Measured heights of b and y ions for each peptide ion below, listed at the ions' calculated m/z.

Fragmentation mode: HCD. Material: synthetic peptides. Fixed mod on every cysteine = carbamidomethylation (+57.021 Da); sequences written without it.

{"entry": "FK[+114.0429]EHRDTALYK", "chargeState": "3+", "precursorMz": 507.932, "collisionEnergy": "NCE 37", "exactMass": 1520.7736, "ms2": [[147.113,1000,"y1"],[310.176,690,"y2"],[390.214,100,"b2"],[406.712,60,"b5^2"],[423.260,60,"y3"],[464.225,100,"b6^2"],[502.270,340,"y8^2"],[514.749,310,"b7^2"],[519.256,150,"b3"],[550.268,580,"b8^2"],[566.791,370,"y9^2"],[606.810,150,"b9^2"],[656.315,80,"b4"],[687.860,120,"y10^2"],[1099.528,200,"b8"],[1212.612,130,"b9"]]}

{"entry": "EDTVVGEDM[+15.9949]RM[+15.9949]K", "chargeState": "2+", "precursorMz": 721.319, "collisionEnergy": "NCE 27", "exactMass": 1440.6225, "ms2": [[346.124,182,"b3"],[445.193,182,"b4"],[499.226,91,"y8^2"],[544.261,91,"b5"],[597.285,91,"y4"],[599.284,364,"y10^2"],[712.312,1000,"y5"],[898.376,455,"y7"],[997.444,273,"y8"]]}

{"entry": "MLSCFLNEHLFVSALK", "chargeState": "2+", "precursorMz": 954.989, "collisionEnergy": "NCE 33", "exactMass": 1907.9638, "ms2": [[147.113,1000,"y1"],[245.132,667,"b2"],[260.197,578,"y2"],[331.234,222,"y3"],[332.164,267,"b3"],[418.266,822,"y4"],[517.334,400,"y5"],[635.861,156,"y11^2"],[664.403,622,"y6"],[777.487,400,"y7"],[789.411,311,"y13^2"],[832.927,689,"y14^2"],[914.546,622,"y8"],[1043.588,378,"y9"],[1132.491,333,"b9"],[1157.631,933,"y10"],[1245.575,244,"b10"],[1270.715,667,"y11"],[1392.644,244,"b11"],[1417.784,378,"y12"],[1664.846,333,"y14"]]}

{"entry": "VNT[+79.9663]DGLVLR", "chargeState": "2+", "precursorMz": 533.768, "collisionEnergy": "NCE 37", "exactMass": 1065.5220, "ms2": [[175.119,300,"y1"],[214.119,210,"b2"],[288.203,250,"y2"],[387.271,420,"y3"],[500.355,170,"y4"],[510.160,10,"b4"],[557.377,1000,"y5"],[672.404,500,"y6"],[967.461,20,"y8"]]}

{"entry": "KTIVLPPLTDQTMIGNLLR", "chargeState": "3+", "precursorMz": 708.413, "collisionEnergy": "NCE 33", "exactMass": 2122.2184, "ms2": [[175.119,370,"y1"],[230.150,40,"b2"],[288.203,160,"y2"],[326.723,190,"b6^2"],[343.234,80,"b3"],[375.250,70,"b7^2"],[401.287,60,"y3"],[442.302,160,"b4"],[482.315,40,"b9^2"],[515.330,150,"y4"],[555.386,730,"b5"],[572.352,1000,"y5"],[652.439,110,"b6"],[654.382,110,"b12^2"],[685.436,720,"y6"],[719.902,30,"b13^2"],[736.401,100,"y13^2"],[784.927,570,"y14^2"],[816.476,500,"y7"],[862.576,160,"b8"],[917.524,350,"y8"],[918.519,160,"b17^2"],[963.624,70,"b9"],[1045.582,70,"y9"],[1078.651,40,"b10"],[1160.609,50,"y10"],[1261.657,40,"y11"]]}

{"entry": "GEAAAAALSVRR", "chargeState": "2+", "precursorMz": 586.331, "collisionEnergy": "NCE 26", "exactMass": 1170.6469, "ms2": [[175.119,420,"y1"],[187.071,90,"b2"],[258.108,210,"b3"],[329.146,160,"b4"],[386.743,50,"y7^2"],[400.183,140,"b5"],[422.262,50,"y8^2"],[430.288,20,"y3"],[457.780,80,"y9^2"],[471.220,130,"b6"],[493.299,1000,"y10^2"],[517.320,100,"y4"],[542.257,90,"b7"],[557.820,20,"y11^2"],[630.405,100,"y5"],[655.341,20,"b8"],[701.442,100,"y6"],[772.479,150,"y7"],[843.516,70,"y8"],[914.553,20,"y9"],[997.543,300,"b11"]]}

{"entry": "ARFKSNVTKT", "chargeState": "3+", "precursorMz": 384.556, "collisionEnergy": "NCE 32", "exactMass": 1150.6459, "ms2": [[120.066,1000,"y1"],[228.146,430,"b2"],[248.160,440,"y2"],[295.674,220,"b5^2"],[349.208,240,"y3"],[352.696,170,"b6^2"],[375.214,230,"b3"],[389.227,80,"y7^2"],[448.277,80,"y4"],[503.309,370,"b4"],[590.341,270,"b5"],[704.384,470,"b6"],[803.452,100,"b7"]]}

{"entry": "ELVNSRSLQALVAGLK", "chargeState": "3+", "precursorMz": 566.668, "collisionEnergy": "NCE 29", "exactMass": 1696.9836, "ms2": [[147.113,50,"y1"],[243.134,160,"b2"],[244.166,10,"y5^2"],[260.197,20,"y2"],[300.708,10,"y6^2"],[317.218,70,"y3"],[342.202,20,"b3"],[388.255,140,"y4"],[400.255,20,"y8^2"],[487.324,200,"y5"],[514.280,20,"b9^2"],[578.364,60,"y11^2"],[600.408,170,"y6"],[621.880,280,"y12^2"],[671.445,360,"y7"],[678.902,1000,"y13^2"],[728.436,970,"y14^2"],[784.978,40,"y15^2"],[786.410,10,"b7"],[799.504,140,"y8"],[899.495,20,"b8"],[999.620,10,"y10"],[1098.590,20,"b10"]]}

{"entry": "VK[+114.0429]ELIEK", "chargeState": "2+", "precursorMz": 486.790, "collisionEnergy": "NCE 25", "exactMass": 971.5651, "ms2": [[147.113,590,"y1"],[276.155,390,"y2"],[342.214,260,"b2"],[389.239,200,"y3"],[437.256,390,"y6^2"],[471.256,110,"b3"],[502.324,180,"y4"],[584.340,180,"b4"],[631.366,1000,"y5"],[697.424,370,"b5"],[826.467,330,"b6"],[873.504,540,"y6"]]}